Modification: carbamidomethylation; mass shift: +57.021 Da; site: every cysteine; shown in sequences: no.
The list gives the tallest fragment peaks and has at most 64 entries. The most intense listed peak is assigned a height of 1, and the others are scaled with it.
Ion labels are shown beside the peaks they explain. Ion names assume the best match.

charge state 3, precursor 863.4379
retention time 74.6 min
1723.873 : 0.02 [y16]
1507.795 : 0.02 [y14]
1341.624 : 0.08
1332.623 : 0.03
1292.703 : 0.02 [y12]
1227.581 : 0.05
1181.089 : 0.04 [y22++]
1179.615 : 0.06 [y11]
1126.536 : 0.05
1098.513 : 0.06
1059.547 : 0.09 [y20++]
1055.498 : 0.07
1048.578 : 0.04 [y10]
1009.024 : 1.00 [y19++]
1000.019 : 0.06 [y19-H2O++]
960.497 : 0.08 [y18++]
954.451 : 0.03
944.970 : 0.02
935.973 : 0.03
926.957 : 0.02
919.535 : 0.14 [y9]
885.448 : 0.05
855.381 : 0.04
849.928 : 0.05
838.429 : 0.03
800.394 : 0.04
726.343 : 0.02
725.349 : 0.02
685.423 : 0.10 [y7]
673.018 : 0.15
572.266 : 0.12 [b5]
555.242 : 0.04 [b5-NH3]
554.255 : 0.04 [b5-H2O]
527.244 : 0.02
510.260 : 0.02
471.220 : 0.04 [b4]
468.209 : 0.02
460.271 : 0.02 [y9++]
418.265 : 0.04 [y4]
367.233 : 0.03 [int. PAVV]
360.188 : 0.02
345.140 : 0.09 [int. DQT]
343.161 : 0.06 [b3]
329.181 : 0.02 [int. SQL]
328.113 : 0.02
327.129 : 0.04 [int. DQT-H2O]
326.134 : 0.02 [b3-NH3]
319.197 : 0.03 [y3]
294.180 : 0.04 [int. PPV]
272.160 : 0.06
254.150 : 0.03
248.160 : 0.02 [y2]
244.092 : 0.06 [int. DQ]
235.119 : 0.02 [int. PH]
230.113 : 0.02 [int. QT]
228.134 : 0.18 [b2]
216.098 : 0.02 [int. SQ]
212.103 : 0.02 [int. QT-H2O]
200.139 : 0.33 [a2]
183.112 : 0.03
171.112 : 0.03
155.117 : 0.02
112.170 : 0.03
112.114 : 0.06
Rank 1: NIDQTPPVSESQLMEPHPAVVATK 0.99
Mods: none
Mass error: -1.3 ppm
Bonds covered: 15 of 23
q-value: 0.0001
Probable second peptide in the scan: GITINTATVEYETSAR, charge 2, m/z 863.44; its peaks: b2 171.112, b3 272.160, y6 726.343, y7 855.381, y8 954.451, y9 1055.498, y10 1126.536, y11 1227.581, y12 1341.624

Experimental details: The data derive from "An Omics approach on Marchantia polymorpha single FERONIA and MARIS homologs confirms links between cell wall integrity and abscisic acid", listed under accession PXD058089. Sample source (organism): Marchantia polymorpha. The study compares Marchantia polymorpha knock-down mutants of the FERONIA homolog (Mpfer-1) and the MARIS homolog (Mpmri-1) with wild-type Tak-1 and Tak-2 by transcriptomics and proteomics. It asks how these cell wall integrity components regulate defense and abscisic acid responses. Conditions of this sample: run type: fraction series; material: thallus with rhizoids; pooled conditions: Tak-1, Tak-2, Mpfer-1, Mpmri-1; extract: strong cation exchange fractionation; fraction: SCX fraction 5. Digested with trypsin. Setup: Q Exactive Plus, HCD.